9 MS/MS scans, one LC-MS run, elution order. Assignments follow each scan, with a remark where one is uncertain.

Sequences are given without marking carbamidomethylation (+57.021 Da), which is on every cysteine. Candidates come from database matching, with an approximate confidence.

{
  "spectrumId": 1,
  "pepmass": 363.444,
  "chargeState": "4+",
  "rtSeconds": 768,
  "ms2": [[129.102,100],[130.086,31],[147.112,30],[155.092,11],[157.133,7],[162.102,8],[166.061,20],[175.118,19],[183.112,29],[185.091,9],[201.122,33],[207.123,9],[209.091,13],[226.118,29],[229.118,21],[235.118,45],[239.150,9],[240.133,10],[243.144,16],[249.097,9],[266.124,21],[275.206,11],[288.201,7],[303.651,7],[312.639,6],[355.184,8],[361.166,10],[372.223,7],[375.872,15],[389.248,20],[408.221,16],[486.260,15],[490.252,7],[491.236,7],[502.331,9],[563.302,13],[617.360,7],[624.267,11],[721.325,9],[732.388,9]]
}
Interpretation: LDPHQKDDINKK
Confidence in the match: 99%
Matched intensity: 51% | Cleavages seen: 8 of 11 | From protein: DnaJ homolog subfamily C member 2 (Dnajc2, P54103) | Taxon: Mus musculus
Fragment ions: 129.102 = y1-H2O, 201.122 = a2, 130.086 = y1-NH3, 147.112 = y1, 229.118 = b2, 389.248 = y3, 408.221 = y10^3, 375.872 = y9^3, 486.260 = y8-NH3^2, 563.302 = y9^2, 275.206 = y2, 502.331 = y4, 721.325 = internal-PHQKDD, 732.388 = y6, 617.360 = y5, 372.223 = y3-NH3

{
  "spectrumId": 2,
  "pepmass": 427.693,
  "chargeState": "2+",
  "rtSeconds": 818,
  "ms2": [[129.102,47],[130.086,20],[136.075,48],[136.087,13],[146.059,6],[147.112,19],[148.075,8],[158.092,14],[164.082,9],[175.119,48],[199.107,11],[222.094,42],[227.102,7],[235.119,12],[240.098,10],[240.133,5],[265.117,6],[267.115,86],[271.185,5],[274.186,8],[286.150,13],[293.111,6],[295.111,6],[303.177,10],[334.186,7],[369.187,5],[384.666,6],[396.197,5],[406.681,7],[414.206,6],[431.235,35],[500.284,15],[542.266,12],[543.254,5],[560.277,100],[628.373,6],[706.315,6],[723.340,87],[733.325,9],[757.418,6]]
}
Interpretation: FM(+15.99)QAEGR
Confidence in the match: 65%
Runners-up: FM(+15.99)QEAGR, 5%
These differ by one swap of neighbours.
Fragment ions (top candidate): 560.277 = y5, 267.115 = a2, 175.119 = y1, 158.092 = y1-NH3, 542.266 = y5-H2O, 414.206 = y4-H2O, 295.111 = b2, 543.254 = y5-NH3

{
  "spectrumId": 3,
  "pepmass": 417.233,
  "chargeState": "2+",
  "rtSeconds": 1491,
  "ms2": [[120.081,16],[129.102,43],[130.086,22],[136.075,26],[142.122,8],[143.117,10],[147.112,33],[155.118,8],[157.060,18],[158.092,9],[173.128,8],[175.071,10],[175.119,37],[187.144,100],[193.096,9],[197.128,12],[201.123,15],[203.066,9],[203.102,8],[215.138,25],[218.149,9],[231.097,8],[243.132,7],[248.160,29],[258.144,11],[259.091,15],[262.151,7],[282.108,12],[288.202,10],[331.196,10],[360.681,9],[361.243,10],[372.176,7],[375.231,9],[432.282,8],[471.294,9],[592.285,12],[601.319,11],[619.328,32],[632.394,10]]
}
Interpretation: TIEELTK
Confidence in the match: 99%
Matched intensity: 54% | Cleavages seen: 4 of 6 | From protein: Optineurin (Optn, Q8K3K8) | Taxon: Mus musculus
Fragment ions: 187.144 = a2, 129.102 = y1-H2O, 147.112 = y1, 619.328 = y5, 248.160 = y2, 215.138 = b2, 130.086 = y1-NH3, 259.091 = internal-EE, 197.128 = b2-H2O, 601.319 = y5-H2O, 361.243 = y3, 231.097 = internal-EE-CO, 243.132 = internal-IE, 372.176 = internal-IEE

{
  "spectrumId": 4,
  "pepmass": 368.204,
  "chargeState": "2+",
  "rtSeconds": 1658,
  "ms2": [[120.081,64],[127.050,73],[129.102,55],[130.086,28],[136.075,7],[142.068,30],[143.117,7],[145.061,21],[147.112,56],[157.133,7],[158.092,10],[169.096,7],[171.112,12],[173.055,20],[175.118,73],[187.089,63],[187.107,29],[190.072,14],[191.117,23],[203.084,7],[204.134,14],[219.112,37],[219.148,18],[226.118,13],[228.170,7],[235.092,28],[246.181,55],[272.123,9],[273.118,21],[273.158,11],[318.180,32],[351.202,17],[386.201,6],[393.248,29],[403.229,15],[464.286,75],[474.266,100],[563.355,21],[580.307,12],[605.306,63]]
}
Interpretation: GDVAFVK
Confidence in the match: 80%
Runners-up: AAEIFGK, 10%
More than one peptide fits the precursor and some of the fragments.
Fragment ions (top candidate): 464.286 = y4, 120.081 = immonium F, 147.112 = y1, 129.102 = y1-H2O, 246.181 = y2, 318.180 = internal-VAF, 393.248 = y3, 130.086 = y1-NH3, 145.061 = a2, 563.355 = y5, 173.055 = b2, 272.123 = b3, 228.170 = y2-H2O

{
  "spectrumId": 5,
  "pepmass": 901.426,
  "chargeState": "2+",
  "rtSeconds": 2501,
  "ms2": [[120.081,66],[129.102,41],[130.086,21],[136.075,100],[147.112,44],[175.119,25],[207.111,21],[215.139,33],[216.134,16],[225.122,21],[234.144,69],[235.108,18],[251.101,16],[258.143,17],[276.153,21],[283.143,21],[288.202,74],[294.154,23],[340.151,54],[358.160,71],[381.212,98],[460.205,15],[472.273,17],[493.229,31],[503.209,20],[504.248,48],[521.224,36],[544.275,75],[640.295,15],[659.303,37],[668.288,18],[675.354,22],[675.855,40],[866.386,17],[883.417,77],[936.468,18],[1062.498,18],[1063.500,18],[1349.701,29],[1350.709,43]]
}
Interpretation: GVHAEEGWPNSAYGVTK
Confidence in the match: 60%
Fragment ions: 136.075 = immonium Y, 147.112 = y1, 129.102 = a2, 294.154 = b3, 130.086 = y1-NH3, 936.468 = y9, 866.386 = b8

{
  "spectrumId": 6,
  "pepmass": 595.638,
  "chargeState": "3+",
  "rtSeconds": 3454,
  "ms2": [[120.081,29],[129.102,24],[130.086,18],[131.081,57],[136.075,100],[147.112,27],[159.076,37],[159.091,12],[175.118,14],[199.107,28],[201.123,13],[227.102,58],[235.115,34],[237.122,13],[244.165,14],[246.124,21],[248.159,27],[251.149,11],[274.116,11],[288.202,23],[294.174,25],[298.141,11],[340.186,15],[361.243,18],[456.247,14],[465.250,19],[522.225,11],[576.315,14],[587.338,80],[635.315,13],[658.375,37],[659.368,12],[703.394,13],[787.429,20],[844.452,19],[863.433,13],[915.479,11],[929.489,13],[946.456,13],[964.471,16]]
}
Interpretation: SAEPHLLDTYAPEITK
Confidence in the match: 99%
Matched intensity: 67% | Cleavages seen: 9 of 15 | From protein: Ran-binding protein 17 (Ranbp17, Q99NF8) | Taxon: Mus musculus
Fragment ions: 136.075 = immonium Y, 587.338 = y5, 227.102 = internal-EP, 131.081 = a2, 658.375 = y6, 159.076 = b2, 199.107 = internal-EP-CO, 248.159 = y2, 147.112 = y1, 294.174 = y5^2, 129.102 = y1-H2O, 361.243 = y3, 130.086 = y1-NH3, 964.471 = b9, 340.186 = internal-PEI, 576.315 = internal-PHLLD, 946.456 = b9-H2O, 635.315 = b6, 251.149 = internal-HL, 298.141 = internal-AEP, 522.225 = b5

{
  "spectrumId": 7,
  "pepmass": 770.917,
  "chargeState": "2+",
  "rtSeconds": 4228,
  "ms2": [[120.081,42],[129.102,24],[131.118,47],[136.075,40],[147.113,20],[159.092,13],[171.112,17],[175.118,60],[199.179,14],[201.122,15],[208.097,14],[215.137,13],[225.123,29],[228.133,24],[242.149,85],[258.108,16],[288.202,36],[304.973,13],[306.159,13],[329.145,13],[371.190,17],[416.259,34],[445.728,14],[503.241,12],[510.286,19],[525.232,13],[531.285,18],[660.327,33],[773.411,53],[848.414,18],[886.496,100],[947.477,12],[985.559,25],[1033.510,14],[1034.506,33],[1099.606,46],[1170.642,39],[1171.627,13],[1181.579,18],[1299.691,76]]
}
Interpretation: LQEANVLLEDIQR
Confidence in the match: 99%
Matched intensity: 56% | Cleavages seen: 10 of 12 | From protein: Dynein axonemal heavy chain 3 (Dnah3, Q8BW94) | Taxon: Mus musculus
Fragment ions: 886.496 = y7, 242.149 = b2, 1299.691 = y11, 175.118 = y1, 773.411 = y6, 1099.606 = y9, 1170.642 = y10, 416.259 = y3, 660.327 = y5, 225.123 = b2-NH3, 985.559 = y8, 531.285 = y4, 371.190 = b3, 258.108 = internal-QE, 329.145 = internal-QEA

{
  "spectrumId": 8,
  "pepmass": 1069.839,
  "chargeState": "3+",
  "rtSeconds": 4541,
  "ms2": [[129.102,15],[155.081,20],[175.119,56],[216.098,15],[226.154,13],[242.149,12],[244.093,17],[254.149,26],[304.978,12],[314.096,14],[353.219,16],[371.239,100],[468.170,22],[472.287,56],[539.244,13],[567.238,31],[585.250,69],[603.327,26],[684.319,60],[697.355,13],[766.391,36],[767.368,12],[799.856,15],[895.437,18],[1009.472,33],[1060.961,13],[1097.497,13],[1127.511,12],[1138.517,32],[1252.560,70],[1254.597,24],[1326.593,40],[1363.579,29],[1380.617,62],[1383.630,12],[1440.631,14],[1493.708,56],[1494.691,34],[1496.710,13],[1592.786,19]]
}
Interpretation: ESDPGVVTQDVNTTTAVLQNENEYMTPVR
Confidence in the match: 99%
Matched intensity: 74% | Cleavages seen: 14 of 28 | From protein: Non-SMC condensin I complex, subunit G (Ncapg, E9PWG6) | Taxon: Mus musculus
Fragment ions: 371.239 = y3, 1252.560 = y10, 585.250 = b6, 1380.617 = y11, 684.319 = b7, 1493.708 = y12, 472.287 = y4, 175.119 = y1, 766.391 = y6, 1009.472 = y8, 1138.517 = y9, 567.238 = b6-H2O, 254.149 = internal-PGV, 603.327 = y5, 468.170 = b5-H2O, 155.081 = internal-PG, 895.437 = y7, 244.093 = internal-QD, 353.219 = internal-PGVV, 216.098 = internal-NT, 314.096 = b3-H2O, 242.149 = internal-LQ, 1127.511 = b11

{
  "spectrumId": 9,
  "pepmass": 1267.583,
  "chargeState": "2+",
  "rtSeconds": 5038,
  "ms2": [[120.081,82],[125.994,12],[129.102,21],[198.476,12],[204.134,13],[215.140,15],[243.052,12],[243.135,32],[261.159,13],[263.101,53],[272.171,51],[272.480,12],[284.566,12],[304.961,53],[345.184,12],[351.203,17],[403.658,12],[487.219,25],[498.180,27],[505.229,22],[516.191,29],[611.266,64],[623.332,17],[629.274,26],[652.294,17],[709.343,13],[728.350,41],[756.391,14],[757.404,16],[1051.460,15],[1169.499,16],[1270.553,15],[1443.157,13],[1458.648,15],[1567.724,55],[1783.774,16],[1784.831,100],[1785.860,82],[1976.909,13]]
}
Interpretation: ELFDFVTDPSITADNMDAYLEK
Confidence in the match: 90%
Matched intensity: 31% | Cleavages seen: 8 of 21 | From protein: Serine/threonine-protein kinase RIO1 (Riok1, Q922Q2) | Taxon: Mus musculus
Fragment ions: 120.081 = immonium F, 1567.724 = y14, 243.135 = b2, 487.219 = b4-H2O, 505.229 = b4, 129.102 = y1-H2O, 623.332 = y5, 652.294 = b5, 1783.774 = y16, 1169.499 = y10, 215.140 = a2, 1270.553 = y11

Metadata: The sample derives from Mus musculus. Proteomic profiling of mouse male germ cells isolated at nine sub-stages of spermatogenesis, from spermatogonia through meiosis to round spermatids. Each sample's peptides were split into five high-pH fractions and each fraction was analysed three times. Sample conditions: material: male germ cells; time: round spermatids; fraction: fraction 1. The peptides come from proteins digested with trypsin. Instrument used: Q Exactive HF. Fragmentation used: HCD.